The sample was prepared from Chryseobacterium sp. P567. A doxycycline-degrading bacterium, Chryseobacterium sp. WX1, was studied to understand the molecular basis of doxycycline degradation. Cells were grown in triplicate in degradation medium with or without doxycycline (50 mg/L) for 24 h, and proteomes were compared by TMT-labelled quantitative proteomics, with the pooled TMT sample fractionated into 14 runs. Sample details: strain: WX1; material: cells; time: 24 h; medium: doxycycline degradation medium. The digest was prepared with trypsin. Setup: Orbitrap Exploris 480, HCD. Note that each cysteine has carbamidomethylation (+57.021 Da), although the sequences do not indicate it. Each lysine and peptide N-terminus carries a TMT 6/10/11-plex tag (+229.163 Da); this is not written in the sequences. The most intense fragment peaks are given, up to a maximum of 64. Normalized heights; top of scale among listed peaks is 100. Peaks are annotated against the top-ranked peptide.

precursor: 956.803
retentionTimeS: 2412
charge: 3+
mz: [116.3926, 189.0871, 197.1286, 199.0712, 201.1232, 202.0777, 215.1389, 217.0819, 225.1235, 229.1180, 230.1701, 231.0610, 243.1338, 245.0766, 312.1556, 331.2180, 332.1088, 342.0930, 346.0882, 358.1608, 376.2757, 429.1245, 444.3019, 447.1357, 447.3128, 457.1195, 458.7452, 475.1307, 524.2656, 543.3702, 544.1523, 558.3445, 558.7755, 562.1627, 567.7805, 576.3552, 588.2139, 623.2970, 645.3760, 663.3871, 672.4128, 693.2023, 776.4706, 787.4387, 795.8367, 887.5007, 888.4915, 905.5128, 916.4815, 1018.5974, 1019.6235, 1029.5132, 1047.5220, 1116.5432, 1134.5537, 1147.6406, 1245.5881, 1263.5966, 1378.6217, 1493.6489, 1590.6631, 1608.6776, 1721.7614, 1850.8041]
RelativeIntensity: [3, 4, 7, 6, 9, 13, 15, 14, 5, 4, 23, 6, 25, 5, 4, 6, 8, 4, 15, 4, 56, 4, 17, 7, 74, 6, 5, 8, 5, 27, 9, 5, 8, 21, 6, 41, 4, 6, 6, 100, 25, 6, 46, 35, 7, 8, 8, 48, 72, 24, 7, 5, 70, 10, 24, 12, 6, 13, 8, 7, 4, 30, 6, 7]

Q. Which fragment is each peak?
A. int SE-CO (189.09) | int SE-H2O (199.07) | int IS (201.12) | int LE-CO (215.14) | int SE (217.08) | int LE-H2O (225.12) | int VE (229.12) | intact tag (230.17) | int DD (231.06) | int LE (243.13) | int ED (245.08) | b1 (331.22) | int SED (332.11) | int DDD (346.09) | int DLE (358.16) | y1 (376.28) | b2 (444.30) | int SEDD (447.14) | y2 (447.31) | int EDDD (475.13) | b3 (543.37) | y3-H2O (558.34) | y3 (576.36) | y4-H2O (645.38) | y4 (663.39) | b4 (672.41) | y5 (776.47) | b5 (787.44) | y6-H2O (887.50) | y6-NH3 (888.49) | y6 (905.51) | b6 (916.48) | y7 (1018.60) | b7-H2O (1029.51) | b7 (1047.52) | b8-H2O (1116.54) | b8 (1134.55) | y8 (1147.64) | b9-H2O (1245.59) | b9 (1263.60) | b10 (1378.62) | b11 (1493.65) | b12-H2O (1590.66) | b12 (1608.68) | b13 (1721.76) | b14 (1850.80)

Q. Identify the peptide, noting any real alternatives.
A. TIVEDEMSEDDDLEIEISEAK (almost certain, 99%)

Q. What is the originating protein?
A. Transcription termination/antitermination protein NusA (nusA, A0A1Z3W725, Chryseobacterium indologenes), residues 64 to 84; number of other genes with the same peptide: 1.